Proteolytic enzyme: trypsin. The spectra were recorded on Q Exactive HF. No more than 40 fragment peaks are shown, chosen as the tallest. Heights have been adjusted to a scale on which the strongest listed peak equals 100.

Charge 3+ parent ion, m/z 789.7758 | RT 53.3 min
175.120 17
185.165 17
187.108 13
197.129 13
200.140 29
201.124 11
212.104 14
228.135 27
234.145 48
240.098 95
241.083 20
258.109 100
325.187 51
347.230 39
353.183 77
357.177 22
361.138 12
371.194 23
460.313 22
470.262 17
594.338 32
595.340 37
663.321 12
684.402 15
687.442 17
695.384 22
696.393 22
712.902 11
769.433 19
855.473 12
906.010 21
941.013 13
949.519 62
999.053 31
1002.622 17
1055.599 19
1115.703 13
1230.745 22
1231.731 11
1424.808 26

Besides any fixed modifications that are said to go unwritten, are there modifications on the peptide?
Modifications to report: none.

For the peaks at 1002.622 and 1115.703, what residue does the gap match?
For a gap of 113.081, the match is leucine or isoleucine (L/I), with residue mass 113.084.

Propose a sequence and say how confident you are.
1. EQIVSTGDIGHDLTTINLLLSK [99%]

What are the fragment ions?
{"258.11": "b2", "240.10": "b2-H2O", "353.18": "b3-H2O", "949.52": "y18^2+", "234.15": "y2", "347.23": "y3", "999.05": "y19^2+", "200.14": "int. IN-CO", "228.14": "int. IN", "1424.81": "y13", "371.19": "b3", "1230.75": "y11", "460.31": "y4", "906.01": "y17^2+", "241.08": "b2-NH3", "1055.60": "y20^2+", "1002.62": "y9", "687.44": "y6", "470.26": "b4", "684.40": "y12^2+", "1115.70": "y10", "941.01": "y18-NH3^2+", "187.11": "int. VS", "361.14": "int. STGD", "855.47": "y16^2+", "201.12": "int. LS", "712.90": "y13^2+"}